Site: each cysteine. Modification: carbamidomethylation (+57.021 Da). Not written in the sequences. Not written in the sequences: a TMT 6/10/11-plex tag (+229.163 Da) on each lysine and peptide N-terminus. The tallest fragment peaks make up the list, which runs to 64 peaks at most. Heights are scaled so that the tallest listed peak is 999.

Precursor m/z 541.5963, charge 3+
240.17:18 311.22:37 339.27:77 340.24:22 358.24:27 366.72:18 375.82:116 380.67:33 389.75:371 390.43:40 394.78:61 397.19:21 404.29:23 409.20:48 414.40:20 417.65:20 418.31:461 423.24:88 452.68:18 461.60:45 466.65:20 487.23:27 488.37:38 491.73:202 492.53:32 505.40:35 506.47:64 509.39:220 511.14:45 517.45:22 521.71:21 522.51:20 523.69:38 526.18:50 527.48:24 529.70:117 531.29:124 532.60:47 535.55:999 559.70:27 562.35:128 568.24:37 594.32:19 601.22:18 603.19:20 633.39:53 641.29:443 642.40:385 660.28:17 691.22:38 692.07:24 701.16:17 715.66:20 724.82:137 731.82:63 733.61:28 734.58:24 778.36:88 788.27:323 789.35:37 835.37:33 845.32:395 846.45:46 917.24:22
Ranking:
#1 GAPADHGPEGSGGER (prob. 0.99)
Elemental formula: C63[13C]4H104N21[15N]O25
Monoisotopic mass: 1621.7648 Da
Precursor error: +1.4 ppm
Bond coverage: 9 of 14
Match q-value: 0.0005
Protein's organism: Mus musculus
Precursor neutral mass: 1621.767 Da
Peak assignments: 535.55 p-H2O+++, 418.31 b7++, 641.29 b5+, 845.32 y9+, 389.75 b6++, 788.27 y8+, 491.73 y10++, 724.82 b14++, 562.35 y6+, 531.29 b9++, 778.36 b6+, 423.24 y9++, 394.78 y8++, 633.39 y13++, 526.18 b4+, 846.45 y9+ isotope, 691.22 y7+, 789.35 y8+ isotope, 835.37 b7+, 487.23 y5-H2O+, 559.70 b10++, 358.24 b2+

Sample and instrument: In terms of species, the sample is from Mus musculus. Enzyme: trypsin. The fragments were produced by CID. The fragment scans are low resolution (about ±0.5 m/z).